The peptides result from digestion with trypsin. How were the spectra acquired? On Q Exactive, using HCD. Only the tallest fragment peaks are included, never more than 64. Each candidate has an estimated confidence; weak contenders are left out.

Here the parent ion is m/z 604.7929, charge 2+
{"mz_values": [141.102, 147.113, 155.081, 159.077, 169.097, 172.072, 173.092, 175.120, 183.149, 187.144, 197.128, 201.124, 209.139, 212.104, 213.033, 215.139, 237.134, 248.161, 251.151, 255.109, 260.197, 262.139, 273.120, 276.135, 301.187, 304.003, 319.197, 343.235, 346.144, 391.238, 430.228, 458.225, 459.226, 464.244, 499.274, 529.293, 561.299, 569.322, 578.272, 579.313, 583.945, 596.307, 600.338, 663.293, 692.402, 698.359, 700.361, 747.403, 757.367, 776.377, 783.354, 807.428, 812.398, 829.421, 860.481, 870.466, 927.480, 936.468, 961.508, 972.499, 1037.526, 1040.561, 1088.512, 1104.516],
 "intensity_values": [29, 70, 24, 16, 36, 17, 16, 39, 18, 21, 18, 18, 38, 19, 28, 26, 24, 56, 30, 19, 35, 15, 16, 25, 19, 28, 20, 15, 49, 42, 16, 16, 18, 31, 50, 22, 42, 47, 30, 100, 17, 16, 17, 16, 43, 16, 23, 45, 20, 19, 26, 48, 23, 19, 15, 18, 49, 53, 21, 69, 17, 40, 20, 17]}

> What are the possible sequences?
NGTEDLPYATK, probability 0.99

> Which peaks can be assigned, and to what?
147.113 y1, 172.072 b2, 248.161 y2, 255.109 b3-H2O, 273.120 b3, 301.187 y3-H2O, 319.197 y3, 464.244 y4-H2O, 561.299 y5-H2O, 579.313 y5, 692.402 y6, 807.428 y7, 936.468 y8, 1037.526 y9

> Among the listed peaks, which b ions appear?
b2 and b3.